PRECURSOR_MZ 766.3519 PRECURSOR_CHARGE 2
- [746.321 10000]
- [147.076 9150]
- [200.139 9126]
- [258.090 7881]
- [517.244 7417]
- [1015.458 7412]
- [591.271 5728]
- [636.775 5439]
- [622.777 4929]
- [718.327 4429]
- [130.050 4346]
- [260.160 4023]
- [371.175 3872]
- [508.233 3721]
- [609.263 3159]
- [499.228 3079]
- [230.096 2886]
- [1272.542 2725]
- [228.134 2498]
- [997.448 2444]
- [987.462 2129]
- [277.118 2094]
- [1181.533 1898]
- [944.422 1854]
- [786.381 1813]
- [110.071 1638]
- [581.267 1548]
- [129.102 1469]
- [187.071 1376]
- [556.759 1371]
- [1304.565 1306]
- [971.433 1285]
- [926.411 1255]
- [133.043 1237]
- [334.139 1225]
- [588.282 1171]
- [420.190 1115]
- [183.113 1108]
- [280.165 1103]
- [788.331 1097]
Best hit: NIEDHHPTAPC[+57.0215]IQ
Probability correct: 99%
Formula: C64H98N20O22S
Error: +0.5 ppm
Explained intensity: 83%
Bond coverage: 8 of 12
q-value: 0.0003
Protein match: Phospholipid-transporting ATPase IB (ATP8A2, C7EXK4)
Location: 446-458
Species: Bos taurus
Precursor neutral mass: 1530.689 Da
Termini: one end was not made by the enzyme
Order not fixed by the main ion series: N1-I2, E3-H5, P7-T8
Ion assignments: 110.071 Imm-H | 130.050 y1-NH3 | 133.043 Imm-C(cam) | 147.076 y1 | 200.139 a2 | 228.134 b2 | 230.096 internal PC[+57.0215]-CO | 258.090 internal PC[+57.0215] | 260.160 y2 | 371.175 internal PC[+57.0215]I | 420.190 y3 | 499.228 b9-H2O²⁺ | 508.233 b9²⁺ | 517.244 y4 | 556.759 b10²⁺ | 581.267 a5 | 588.282 y5 | 609.263 b5 | 636.775 b11²⁺ | 718.327 a6 | 746.321 b6 | 786.381 y7 | 926.411 b8-H2O | 944.422 b8 | 987.462 a9 | 997.448 b9-H2O | 1015.458 b9 | 1272.542 b11 | 1304.565 y11

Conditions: The sample comes from Bos taurus. Sample conditions: material: rod outer segment membranes. The peptides come from proteins digested with trypsin. The fragmentation method was HCD, and the measurements were made on Orbitrap Exploris 480.